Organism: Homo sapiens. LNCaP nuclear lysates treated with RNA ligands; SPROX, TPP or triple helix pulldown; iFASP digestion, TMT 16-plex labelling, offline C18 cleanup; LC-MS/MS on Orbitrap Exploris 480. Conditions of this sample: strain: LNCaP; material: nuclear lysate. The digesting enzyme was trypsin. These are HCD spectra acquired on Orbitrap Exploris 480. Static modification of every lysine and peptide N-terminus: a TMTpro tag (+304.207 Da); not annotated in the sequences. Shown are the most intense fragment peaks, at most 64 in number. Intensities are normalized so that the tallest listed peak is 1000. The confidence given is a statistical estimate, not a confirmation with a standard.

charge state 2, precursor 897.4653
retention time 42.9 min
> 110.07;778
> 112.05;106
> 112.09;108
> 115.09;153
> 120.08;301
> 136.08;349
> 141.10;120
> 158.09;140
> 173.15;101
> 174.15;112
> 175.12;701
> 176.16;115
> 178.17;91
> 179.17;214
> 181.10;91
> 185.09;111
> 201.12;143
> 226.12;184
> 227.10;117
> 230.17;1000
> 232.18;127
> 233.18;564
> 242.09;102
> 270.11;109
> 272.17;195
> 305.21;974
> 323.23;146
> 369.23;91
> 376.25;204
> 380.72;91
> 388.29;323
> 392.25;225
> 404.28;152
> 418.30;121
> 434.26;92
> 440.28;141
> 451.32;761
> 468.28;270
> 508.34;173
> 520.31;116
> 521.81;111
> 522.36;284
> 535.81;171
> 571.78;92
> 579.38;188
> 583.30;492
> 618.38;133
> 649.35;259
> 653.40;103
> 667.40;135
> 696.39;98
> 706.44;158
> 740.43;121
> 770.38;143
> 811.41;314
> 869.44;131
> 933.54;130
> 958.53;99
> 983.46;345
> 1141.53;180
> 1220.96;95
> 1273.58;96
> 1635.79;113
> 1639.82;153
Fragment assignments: 451.32 -> y1 | 522.36 -> y2 | 653.40 -> y3 | 740.43 -> y4 | 468.28 -> b1 | 583.30 -> b2 | 696.39 -> b3 | 811.41 -> b4 | 983.46 -> b6 | 1141.53 -> b8 | 440.28 -> a1 | 136.08 -> immonium Y | 305.21 -> tag ion
Candidates: {"YDLDGDASMAK": 0.99}
Modifications: only the fixed ones
Formula: C65[13C]14H126N14[15N]4O26S
Mass error: -0.1 ppm
Species: Homo sapiens